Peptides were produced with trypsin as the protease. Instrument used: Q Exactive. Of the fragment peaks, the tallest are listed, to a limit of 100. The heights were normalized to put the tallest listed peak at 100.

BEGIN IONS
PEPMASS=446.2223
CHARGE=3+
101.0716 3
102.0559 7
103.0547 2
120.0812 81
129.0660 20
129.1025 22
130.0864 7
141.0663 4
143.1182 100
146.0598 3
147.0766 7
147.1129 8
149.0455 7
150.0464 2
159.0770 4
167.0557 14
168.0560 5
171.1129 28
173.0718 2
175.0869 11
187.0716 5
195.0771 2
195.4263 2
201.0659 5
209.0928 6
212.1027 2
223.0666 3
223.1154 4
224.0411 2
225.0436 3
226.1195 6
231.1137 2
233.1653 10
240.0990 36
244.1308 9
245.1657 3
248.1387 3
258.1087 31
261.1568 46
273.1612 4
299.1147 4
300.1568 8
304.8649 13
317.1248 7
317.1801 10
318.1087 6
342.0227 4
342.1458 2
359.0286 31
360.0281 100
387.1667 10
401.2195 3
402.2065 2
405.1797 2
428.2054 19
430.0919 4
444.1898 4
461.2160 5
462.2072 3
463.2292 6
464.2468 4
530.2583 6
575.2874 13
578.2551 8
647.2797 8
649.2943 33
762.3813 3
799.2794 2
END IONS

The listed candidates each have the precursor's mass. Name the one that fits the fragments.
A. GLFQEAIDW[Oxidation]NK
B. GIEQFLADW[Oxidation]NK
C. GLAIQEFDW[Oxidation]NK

It's B: GIEQFLADW[Oxidation]NK.

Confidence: probable
Peak annotations: 147.1129 y1+; 261.1568 y2+; 463.2292 y3+; 578.2551 y4+; 649.2943 y5+; 762.3813 y6+; 171.1129 b2+; 300.1568 b3+; 575.2874 b5+; 129.1025 y1-H2O+; 130.0864 y1-NH3+; 244.1308 y2-NH3+; 143.1182 a2+; 159.0770 internal AD-CO; 187.0716 internal AD; 240.0990 internal EQ-H2O; 258.1087 internal EQ; 317.1248 internal W[Oxidation]N; 318.1087 internal DW[Oxidation]; 387.1667 internal EQF-H2O; 405.1797 internal EQF; 101.0716 Imm-Q; 102.0559 Imm-E; 120.0812 Imm-F